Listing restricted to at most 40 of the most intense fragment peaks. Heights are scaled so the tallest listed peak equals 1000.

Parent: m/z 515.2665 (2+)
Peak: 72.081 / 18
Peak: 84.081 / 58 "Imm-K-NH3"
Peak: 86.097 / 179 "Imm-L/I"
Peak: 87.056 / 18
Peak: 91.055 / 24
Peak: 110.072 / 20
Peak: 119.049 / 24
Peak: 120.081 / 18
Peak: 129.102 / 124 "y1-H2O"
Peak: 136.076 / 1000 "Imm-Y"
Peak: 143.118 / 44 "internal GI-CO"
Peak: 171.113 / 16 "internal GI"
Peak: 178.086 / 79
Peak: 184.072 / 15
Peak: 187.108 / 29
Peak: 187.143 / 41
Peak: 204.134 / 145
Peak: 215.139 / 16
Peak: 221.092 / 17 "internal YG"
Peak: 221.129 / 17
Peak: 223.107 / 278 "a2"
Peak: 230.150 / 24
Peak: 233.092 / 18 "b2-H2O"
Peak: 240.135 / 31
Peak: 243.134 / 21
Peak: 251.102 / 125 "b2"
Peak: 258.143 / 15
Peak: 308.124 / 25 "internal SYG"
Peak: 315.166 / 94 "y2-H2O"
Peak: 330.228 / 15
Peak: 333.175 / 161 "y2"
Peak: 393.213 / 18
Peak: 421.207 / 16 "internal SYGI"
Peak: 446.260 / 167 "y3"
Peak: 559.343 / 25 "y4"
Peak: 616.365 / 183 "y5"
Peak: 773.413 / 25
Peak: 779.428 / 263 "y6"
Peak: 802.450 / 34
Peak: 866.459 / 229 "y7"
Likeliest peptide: YSYGILE[+57.0215]K
Estimated probability: 40%
Next best: YSYGILEK[+57.0215] 35%

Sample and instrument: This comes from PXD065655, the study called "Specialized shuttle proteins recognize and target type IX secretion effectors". Sample organism: Flavobacterium johnsoniae. Sample conditions: strain: CJ1827 (streptomycin-resistant derivative of ATCC 17061); material: cell lysate; medium: Casitone Yeast Extract (CYE); extract: anti-GFP co-immunoprecipitation after DSSO cross-linking. The protease here was trypsin. Spectra were acquired on Q Exactive Plus. Processing: isotope clusters collapsed and converted to charge 1; other peaks left as measured.